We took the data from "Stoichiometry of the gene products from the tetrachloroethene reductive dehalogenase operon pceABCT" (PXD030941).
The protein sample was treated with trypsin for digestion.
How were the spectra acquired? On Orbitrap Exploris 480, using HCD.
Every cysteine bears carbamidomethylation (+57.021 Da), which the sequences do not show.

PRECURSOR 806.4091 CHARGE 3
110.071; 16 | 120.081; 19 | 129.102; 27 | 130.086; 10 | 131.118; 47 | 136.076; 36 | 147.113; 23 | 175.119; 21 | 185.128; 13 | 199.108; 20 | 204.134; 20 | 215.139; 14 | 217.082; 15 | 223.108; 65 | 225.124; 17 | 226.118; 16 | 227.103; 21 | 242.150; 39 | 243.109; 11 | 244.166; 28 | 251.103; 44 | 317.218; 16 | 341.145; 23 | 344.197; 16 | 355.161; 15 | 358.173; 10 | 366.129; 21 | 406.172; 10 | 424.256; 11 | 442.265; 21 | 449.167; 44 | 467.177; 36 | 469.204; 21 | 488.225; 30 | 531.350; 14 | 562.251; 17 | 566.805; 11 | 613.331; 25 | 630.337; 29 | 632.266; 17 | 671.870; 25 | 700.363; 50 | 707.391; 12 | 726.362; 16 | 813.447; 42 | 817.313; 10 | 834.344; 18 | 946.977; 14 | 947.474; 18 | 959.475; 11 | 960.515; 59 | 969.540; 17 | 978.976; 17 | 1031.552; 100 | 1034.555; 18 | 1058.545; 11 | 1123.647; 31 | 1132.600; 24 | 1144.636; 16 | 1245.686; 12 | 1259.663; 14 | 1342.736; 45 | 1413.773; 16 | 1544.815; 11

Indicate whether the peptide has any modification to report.
None.

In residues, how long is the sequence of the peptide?
Its length is 21 residues.

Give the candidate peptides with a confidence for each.
LQPENQYMAPIYSDHVTILGK
Conf.: near certain, 99%

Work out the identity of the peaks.
imm(H): 110.07
y_1-H2O: 129.10
y_1-NH3: 130.09
imm(Y): 136.08
y_1: 147.11
y_2: 204.13
b_2-NH3: 225.12
b_2: 242.15
y_3: 317.22
internal PEN: 341.15
internal QPE: 355.16
internal YSD: 366.13
internal NQY: 406.17
internal QPEN: 469.20
y_5: 531.35
y_10^2: 566.81
internal PENQY: 632.27
y_12^2: 671.87
y_13^2: 707.39
y_9: 969.54
y_10: 1132.60
y_11: 1245.69
y_12: 1342.74
y_13: 1413.77
y_14: 1544.82

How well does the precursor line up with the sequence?
The mass error is -1.7 ppm, as the calculated m/z is 806.4105.

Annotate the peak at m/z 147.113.
m/z 147.113 is due to y_1, that is, the last residue (K), charge 1+.